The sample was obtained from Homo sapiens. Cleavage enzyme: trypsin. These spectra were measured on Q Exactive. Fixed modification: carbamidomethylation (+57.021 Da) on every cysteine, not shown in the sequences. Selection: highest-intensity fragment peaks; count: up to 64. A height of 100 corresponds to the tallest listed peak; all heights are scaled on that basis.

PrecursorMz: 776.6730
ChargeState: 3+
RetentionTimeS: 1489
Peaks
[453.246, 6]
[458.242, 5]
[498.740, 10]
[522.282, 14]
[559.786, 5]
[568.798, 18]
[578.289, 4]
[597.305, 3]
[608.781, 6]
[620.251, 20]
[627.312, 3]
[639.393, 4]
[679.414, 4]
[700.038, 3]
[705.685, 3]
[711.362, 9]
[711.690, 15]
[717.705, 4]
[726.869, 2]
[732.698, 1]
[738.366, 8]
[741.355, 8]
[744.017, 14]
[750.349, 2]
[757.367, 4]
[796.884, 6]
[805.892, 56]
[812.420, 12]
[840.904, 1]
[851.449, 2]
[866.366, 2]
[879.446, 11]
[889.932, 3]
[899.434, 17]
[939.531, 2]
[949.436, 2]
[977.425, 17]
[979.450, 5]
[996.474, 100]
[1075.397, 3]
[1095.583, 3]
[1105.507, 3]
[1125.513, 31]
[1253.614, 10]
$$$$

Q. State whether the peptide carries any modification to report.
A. Yes, the peptide is modified: phosphorylation on S3 and phosphorylation on S5.

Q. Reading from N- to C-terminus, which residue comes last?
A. Arginine, written R.

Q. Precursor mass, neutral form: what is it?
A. 2326.997 Da, from (m/z − 1.00728) × 3.

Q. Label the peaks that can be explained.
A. 578.289 = y5; 741.355 = y6; 996.474 = y9; 498.740 = y9++; 1125.513 = y10; 1253.614 = y11; 627.312 = y11++; 757.367 = y13++; 805.892 = y14++; 1075.397 = b8; 979.450 = y9-NH3; 796.884 = y14-H2O++; 889.932 = y16-H3PO4++; 620.251 = b5-H3PO4; 977.425 = b8-H3PO4; 1105.507 = b9-H3PO4; 744.017 = parent-H3PO4+++

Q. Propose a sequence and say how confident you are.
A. RQS(ph)VS(ph)PPYKEPSAYQSSTR (confidence 99%)

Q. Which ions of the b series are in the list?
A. b8.

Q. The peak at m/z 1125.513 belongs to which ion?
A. m/z: 1125.513 | Ion: y10 | Description: the last 10 residues (EPSAYQSSTR), charge 1+

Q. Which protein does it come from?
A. Cyclin-dependent kinase 12 (CDK12, Q9NYV4), residues 272 to 290.